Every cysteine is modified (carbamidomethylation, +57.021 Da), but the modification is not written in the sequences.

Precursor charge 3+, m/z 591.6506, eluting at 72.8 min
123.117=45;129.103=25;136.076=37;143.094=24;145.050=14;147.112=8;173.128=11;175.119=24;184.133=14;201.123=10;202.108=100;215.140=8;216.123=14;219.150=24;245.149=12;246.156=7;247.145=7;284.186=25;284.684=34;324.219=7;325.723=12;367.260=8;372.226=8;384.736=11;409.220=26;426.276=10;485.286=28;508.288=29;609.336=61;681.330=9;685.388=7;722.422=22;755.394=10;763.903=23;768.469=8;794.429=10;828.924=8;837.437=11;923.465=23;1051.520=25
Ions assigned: [(175.119, "y1"), (246.156, "y2"), (409.220, "y3"), (508.288, "y4"), (609.336, "y5"), (722.422, "y6"), (763.903, "y12++"), (837.437, "y13++"), (247.145, "b2"), (681.330, "b5"), (923.465, "b7"), (1051.520, "b8"), (828.924, "y13-NH3++"), (755.394, "b12-H2O++"), (219.150, "a2"), (173.128, "internal TV-CO"), (201.123, "internal TV"), (215.140, "internal LT"), (136.076, "imm Y")]
Proposed peptide: VFYRDIEQLTVYAR 99%
Molecular formula: C82H125N21O23; Precursor error: +2.4 ppm; Bonds covered: 10 of 13; Protein's organism: Ectocarpus siliculosus; Precursor neutral mass: 1771.930 Da; Residues whose order the peaks leave open: Y3-D5, I6-E7

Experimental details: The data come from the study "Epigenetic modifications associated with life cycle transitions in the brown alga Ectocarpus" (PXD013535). Sample organism: Ectocarpus siliculosus. Sample conditions: strain: Ec32; material: histones from isolated nuclei; extract: acid-extracted histones, SDS-PAGE gel band, protease digest. Enzyme used for proteolysis: trypsin. Mass spectrometer Q Exactive HF-X, fragmentation HCD.